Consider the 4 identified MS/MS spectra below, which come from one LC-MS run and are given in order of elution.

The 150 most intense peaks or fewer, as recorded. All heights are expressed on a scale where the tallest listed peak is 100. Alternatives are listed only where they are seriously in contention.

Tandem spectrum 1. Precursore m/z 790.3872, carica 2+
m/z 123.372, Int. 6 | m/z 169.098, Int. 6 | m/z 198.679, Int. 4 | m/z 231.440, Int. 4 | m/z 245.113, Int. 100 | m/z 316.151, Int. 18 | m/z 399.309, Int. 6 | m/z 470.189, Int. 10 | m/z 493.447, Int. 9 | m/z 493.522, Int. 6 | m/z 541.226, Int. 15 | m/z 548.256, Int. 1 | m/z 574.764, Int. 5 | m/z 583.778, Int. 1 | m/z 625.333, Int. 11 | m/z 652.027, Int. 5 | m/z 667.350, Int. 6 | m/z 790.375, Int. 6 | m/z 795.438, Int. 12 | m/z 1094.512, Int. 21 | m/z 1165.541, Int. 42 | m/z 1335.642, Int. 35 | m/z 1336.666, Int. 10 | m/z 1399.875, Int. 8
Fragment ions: 169.098 is internal AP, 245.113 is y2, 316.151 is y3, 470.189 is b4, 541.226 is b5, 574.764 is b11-NH3++, 1094.512 is b10, 1165.541 is b11
Proposed peptide: DPQEAKPQEAAVAPE
Estimated probability: 90%
Alternatives: none in contention
Calculated mass: 1578.7526 Da
Precursor error: +4.6 ppm
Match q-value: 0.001
Neutral mass: 1578.760 Da
Residues the ladder does not order: D1-E4, K6-A10, P14-E15

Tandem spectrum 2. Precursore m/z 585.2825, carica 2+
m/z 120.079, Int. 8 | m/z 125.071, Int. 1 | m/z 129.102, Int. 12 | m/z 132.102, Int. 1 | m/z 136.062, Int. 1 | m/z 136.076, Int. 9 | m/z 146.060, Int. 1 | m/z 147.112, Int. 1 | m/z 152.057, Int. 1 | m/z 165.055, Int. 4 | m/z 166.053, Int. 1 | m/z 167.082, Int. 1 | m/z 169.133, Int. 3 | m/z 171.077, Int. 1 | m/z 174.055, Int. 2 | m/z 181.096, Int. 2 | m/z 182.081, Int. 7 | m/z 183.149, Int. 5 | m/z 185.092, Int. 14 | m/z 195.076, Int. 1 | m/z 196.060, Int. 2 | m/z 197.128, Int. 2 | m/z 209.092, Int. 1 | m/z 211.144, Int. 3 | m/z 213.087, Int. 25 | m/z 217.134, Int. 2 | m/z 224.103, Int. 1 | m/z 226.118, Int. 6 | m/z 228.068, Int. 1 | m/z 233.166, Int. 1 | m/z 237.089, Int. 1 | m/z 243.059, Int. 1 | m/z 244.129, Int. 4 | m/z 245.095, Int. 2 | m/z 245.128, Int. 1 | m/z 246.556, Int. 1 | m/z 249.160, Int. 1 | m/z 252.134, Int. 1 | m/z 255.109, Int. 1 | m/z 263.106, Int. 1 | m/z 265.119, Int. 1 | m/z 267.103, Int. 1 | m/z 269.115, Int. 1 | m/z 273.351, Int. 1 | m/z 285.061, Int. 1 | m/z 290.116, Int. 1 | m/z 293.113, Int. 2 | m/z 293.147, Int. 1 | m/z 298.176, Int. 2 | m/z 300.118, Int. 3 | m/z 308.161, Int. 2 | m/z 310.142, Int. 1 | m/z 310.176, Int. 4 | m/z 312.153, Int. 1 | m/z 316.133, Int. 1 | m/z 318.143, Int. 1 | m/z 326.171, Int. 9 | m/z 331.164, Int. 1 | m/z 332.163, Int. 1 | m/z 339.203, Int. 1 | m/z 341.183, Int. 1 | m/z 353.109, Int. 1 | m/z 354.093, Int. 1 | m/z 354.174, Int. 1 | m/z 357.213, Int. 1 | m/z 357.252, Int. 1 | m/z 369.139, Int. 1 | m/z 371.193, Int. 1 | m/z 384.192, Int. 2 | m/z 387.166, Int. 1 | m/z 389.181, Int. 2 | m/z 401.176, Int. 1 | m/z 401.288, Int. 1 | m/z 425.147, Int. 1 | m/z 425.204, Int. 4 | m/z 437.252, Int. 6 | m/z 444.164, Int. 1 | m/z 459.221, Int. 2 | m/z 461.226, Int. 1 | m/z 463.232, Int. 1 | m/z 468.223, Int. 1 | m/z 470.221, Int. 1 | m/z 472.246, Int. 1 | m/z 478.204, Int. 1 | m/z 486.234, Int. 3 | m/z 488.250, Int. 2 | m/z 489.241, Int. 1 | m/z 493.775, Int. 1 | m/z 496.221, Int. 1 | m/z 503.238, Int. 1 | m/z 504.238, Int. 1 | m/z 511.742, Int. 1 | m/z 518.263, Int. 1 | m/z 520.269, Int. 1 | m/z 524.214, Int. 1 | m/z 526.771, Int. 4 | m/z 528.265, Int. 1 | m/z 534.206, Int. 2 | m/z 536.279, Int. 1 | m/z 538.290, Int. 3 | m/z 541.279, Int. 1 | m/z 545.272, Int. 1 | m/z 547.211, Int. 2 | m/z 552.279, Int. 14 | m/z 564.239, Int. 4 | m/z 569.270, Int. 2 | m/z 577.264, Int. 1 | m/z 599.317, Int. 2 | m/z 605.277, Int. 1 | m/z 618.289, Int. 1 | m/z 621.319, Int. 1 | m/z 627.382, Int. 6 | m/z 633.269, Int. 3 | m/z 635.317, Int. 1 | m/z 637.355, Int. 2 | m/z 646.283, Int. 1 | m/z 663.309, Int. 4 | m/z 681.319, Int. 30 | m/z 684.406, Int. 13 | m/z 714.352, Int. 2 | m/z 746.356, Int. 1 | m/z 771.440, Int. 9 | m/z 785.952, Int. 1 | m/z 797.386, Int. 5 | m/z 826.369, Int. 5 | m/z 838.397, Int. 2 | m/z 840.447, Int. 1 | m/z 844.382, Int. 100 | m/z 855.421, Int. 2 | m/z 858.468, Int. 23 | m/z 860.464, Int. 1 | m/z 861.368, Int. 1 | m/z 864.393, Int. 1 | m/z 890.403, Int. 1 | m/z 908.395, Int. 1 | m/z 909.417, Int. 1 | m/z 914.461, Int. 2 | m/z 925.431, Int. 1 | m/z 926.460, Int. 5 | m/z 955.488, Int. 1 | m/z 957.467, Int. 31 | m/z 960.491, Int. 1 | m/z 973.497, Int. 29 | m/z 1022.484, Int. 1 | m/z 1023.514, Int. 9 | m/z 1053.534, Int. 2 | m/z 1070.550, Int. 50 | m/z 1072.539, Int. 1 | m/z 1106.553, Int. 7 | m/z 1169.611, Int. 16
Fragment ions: 136.076 is Y immonium, 182.081 is y1, 183.149 is internal PI-CO, 185.092 is a2, 195.076 is b2-H2O, 211.144 is internal PI, 213.087 is b2, 265.119 is internal YE-CO, 293.113 is internal YE, 298.176 is a3, 308.161 is b3-H2O, 326.171 is b3, 401.176 is internal EDR, 437.252 is y3, 552.279 is y4, 564.239 is internal YEDR, 663.309 is y5-H2O, 681.319 is y5, 826.369 is y6-H2O, 844.382 is y6, 957.467 is y7
Proposed peptide: DPIYEDRVY
Estimated probability: 99%
Alternatives: none in contention
Calculated mass: 1168.5401 Da
Precursor error: +8.9 ppm
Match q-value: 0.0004
Neutral mass: 1168.550 Da
Residues the ladder does not order: D1-P2, R7-V8
Likely co-fragmented peptide: VPDSSGPERIL (2+, m/z 585.31): 132.102 is y1, 197.128 is b2, 312.153 is b3, 401.288 is y3, 627.382 is y5, 684.406 is y6, 771.440 is y7, 858.468 is y8, 925.431 is b9, 973.497 is y9, 1070.550 is y10

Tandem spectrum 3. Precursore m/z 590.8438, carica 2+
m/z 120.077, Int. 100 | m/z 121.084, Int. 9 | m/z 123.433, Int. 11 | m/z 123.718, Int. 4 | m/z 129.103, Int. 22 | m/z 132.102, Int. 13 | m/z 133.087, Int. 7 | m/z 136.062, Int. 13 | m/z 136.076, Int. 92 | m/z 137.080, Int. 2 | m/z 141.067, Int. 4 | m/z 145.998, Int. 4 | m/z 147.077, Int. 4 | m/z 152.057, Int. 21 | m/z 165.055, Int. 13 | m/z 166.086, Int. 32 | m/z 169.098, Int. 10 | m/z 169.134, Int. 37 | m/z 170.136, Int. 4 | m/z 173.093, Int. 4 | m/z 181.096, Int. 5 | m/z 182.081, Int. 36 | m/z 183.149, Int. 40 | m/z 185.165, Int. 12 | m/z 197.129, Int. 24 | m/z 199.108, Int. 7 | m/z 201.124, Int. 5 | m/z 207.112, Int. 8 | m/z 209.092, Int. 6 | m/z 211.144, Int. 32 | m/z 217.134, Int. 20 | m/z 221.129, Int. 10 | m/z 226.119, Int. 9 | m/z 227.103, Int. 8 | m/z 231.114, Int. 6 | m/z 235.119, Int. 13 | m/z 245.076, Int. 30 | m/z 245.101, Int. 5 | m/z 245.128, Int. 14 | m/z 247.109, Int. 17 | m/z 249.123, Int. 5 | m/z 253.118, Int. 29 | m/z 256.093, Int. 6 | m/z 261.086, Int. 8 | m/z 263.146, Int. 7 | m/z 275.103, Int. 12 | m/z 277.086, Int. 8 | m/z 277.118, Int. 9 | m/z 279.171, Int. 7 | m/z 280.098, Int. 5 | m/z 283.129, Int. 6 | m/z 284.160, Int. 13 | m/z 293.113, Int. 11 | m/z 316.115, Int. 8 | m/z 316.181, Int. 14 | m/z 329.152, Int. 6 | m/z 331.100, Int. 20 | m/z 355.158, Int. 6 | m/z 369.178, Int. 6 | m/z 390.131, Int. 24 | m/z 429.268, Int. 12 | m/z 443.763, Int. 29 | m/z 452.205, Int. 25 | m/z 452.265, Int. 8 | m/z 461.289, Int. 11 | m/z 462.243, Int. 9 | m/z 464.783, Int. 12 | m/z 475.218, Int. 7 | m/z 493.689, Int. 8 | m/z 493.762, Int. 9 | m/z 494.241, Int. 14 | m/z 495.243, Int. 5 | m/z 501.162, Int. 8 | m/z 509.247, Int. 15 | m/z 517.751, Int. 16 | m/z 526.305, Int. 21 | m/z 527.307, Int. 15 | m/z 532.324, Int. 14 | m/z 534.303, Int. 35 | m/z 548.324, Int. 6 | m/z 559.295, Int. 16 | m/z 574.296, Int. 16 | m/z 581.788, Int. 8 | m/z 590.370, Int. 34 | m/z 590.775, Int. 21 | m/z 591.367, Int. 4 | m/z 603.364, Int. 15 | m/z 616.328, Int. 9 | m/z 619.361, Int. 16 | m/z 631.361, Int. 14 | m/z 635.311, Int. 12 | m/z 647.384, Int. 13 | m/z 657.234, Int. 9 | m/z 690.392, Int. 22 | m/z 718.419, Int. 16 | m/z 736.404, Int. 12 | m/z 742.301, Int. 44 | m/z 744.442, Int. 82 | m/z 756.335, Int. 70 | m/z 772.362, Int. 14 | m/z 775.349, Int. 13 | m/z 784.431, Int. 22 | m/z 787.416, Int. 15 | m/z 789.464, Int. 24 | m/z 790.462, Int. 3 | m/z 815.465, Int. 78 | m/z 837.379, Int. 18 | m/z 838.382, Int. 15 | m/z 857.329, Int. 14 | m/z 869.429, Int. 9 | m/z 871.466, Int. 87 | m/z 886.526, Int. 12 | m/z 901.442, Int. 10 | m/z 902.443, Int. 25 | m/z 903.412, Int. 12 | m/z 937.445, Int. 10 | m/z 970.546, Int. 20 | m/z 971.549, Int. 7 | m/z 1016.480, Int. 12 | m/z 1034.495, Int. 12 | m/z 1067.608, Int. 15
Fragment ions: 136.076 is Y immonium, 137.080 is Y immonium isotope, 182.081 is y1, 183.149 is a2, 211.144 is b2, 253.118 is y2, 284.160 is internal PVS, 429.268 is b8++, 461.289 is internal PLHL, 464.783 is b9++, 532.324 is internal PLHLA, 534.303 is y10++, 574.296 is y5, 603.364 is internal PLHLAA, 744.442 is b7, 784.431 is y7, 871.466 is y8, 970.546 is y9, 971.549 is y9 isotope
Proposed peptide: IPVSPLHLAAY
Estimated probability: 99%
Alternatives: none in contention
Calculated mass: 1179.6652 Da
Precursor error: +6.6 ppm
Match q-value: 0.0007
Neutral mass: 1179.673 Da
Residues the ladder does not order: P5-L6

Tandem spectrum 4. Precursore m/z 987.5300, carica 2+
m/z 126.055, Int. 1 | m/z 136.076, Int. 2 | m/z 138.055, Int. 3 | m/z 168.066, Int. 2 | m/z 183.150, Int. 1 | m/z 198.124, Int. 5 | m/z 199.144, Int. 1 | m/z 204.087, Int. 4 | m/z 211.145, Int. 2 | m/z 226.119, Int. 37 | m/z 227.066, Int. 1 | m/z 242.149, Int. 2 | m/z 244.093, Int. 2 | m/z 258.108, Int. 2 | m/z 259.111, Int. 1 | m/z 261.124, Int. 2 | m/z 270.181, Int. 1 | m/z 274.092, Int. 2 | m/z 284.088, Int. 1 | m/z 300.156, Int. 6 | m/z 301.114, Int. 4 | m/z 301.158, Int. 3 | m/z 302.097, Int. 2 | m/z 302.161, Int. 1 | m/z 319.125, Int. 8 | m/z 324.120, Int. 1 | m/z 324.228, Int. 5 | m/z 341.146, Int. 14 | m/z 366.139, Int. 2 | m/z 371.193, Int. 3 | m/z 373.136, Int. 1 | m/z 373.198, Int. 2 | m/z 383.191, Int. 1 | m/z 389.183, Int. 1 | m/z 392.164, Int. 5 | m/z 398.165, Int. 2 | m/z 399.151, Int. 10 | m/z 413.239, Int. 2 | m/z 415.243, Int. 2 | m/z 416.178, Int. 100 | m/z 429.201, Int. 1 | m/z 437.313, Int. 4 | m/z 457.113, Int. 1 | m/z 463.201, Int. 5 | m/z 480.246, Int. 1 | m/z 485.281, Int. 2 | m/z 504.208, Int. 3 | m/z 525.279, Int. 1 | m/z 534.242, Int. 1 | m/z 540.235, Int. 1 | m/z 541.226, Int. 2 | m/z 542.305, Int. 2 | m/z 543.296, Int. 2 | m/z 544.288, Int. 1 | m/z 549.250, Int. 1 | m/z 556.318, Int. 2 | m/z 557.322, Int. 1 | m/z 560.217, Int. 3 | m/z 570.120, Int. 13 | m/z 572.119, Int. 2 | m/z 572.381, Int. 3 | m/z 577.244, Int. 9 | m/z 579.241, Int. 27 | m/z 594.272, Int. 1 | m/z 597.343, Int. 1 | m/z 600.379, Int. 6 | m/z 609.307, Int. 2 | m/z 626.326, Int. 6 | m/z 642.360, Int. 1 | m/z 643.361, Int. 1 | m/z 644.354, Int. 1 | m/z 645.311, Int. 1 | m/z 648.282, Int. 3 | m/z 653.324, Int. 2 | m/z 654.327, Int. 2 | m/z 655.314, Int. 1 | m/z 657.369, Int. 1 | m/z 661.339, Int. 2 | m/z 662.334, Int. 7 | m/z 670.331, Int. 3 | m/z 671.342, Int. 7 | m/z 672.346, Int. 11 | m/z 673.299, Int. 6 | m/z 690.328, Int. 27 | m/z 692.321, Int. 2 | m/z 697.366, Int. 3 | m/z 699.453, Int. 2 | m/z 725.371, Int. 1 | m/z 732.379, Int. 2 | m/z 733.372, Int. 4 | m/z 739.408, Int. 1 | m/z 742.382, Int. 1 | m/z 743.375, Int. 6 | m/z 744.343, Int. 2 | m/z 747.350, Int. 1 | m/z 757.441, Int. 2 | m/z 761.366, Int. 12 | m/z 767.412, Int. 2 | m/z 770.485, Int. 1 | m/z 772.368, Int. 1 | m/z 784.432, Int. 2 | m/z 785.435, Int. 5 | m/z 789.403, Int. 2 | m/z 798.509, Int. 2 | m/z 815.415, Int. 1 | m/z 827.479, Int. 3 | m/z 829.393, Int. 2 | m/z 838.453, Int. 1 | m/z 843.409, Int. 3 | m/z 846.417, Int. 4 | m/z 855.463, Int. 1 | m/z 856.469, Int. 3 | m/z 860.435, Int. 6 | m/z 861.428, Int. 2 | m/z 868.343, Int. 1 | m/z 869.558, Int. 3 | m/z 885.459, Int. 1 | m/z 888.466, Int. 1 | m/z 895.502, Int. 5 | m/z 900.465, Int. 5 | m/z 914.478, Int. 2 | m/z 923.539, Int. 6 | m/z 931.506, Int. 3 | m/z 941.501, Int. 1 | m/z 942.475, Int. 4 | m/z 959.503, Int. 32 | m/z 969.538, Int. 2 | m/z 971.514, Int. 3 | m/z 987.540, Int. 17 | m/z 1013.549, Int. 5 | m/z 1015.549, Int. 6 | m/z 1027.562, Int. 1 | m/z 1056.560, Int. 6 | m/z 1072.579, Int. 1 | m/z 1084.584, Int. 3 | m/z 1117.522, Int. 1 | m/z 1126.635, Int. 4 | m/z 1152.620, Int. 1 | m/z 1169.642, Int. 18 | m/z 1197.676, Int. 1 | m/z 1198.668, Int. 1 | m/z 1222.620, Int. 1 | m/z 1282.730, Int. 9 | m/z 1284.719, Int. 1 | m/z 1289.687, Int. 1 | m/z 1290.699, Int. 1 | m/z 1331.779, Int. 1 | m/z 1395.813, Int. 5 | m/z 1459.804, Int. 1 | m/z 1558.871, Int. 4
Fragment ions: 136.076 is Y immonium, 183.150 is internal IP-CO, 198.124 is internal PQ-CO, 199.144 is b2, 211.145 is internal IP, 226.119 is internal PQ, 244.093 is internal QD, 261.124 is internal YP, 270.181 is b3, 301.114 is y3-H2O, 302.097 is y3-NH3, 319.125 is y3, 324.228 is internal IPL, 341.146 is internal PQD, 389.183 is internal YPQ, 392.164 is internal PFM(+15.99), 398.165 is y4-H2O, 399.151 is y4-NH3, 416.178 is y4, 437.313 is internal IPLL, 463.201 is internal APFM(+15.99), 504.208 is internal YPQD, 577.244 is internal PFM(+15.99)AN, 579.241 is y5, 597.343 is b6-CH4SO, 600.379 is internal PLLLY, 661.339 is b6, 690.328 is internal PFM(+15.99)ANI, 692.321 is y6, 732.379 is b7, 829.393 is b8-NH3, 846.417 is b8, 895.502 is b9-CH4SO, 931.506 is a9, 941.501 is b9-H2O, 942.475 is b9-NH3, 959.503 is b9, 1015.549 is y9, 1056.560 is b10, 1152.620 is b11-NH3, 1169.642 is b11, 1282.730 is b12, 1395.813 is b13, 1558.871 is b14
Proposed peptide: VVAPFM(+15.99)ANIPLLLYPQDG
Estimated probability: 99%
Alternatives: none in contention
Calculated mass: 1973.0332 Da
Precursor error: +6.2 ppm
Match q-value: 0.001
Neutral mass: 1973.045 Da
Residues the ladder does not order: P4-M6, Q16-G18

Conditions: The biological material was derived from Homo sapiens. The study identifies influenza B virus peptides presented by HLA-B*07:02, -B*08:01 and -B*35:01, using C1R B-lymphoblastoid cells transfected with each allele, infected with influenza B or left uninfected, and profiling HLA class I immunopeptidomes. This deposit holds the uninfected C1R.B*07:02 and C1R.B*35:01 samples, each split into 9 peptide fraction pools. The sample: strain: C1R.B*35:01; material: B-lymphoblastoid cells; genotype: transfected with HLA-B*35:01; treatment: uninfected; extract: HLA class I peptides immunopurified with W6/32 antibody; fraction: pool 6. The peptides were analyzed without enzymatic digestion. MS/MS acquired on Q Exactive.